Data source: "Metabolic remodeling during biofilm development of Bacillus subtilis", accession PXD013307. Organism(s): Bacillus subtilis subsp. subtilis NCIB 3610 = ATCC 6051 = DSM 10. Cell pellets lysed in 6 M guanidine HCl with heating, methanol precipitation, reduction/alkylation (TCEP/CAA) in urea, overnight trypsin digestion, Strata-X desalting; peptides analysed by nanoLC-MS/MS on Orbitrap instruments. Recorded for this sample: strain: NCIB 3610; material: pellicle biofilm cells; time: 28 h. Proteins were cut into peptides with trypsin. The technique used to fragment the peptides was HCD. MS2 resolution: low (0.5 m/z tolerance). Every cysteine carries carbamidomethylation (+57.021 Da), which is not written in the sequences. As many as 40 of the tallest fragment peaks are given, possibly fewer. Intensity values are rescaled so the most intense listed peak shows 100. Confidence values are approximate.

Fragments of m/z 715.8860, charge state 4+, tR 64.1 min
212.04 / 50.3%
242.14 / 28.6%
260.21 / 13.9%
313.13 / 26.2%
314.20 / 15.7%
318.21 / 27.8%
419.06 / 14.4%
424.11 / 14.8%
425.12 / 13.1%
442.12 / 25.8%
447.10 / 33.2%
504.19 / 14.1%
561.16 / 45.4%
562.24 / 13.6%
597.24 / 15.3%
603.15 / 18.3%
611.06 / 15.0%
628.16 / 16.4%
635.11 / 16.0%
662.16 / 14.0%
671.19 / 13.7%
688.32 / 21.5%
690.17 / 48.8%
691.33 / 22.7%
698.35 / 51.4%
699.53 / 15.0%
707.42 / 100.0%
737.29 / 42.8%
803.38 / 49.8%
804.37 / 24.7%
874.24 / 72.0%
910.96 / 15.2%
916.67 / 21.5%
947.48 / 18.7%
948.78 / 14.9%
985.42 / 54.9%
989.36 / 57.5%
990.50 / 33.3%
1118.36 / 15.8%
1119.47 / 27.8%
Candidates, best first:
* LQGNIFRVWEEHFGLSPINLSYLK 0.90
Modifications: none | Elemental formula: C135H202N34O35 | Precursor mass error: +2.7 ppm | Backbone bonds with an ion: 11 of 23 | Source protein: Asparagine synthetase [glutamine-hydrolyzing] 2 (asnH, P42113) | Location: 420-443 | Organism: Bacillus subtilis | Measured neutral mass: 2859.515 Da | Residues whose order the peaks leave open: G3-W9, E10-H12, G14-S16, L20-S21, L23-K24
Peak identities: 212.04 (y3^2), 242.14 (b2), 260.21 (y2), 504.19 (b12^3), 603.15 (y11^2), 671.19 (b17^3), 737.29 (y6), 874.24 (y15^2), 916.67 (y23^3), 947.48 (y8), 1119.47 (b19^2)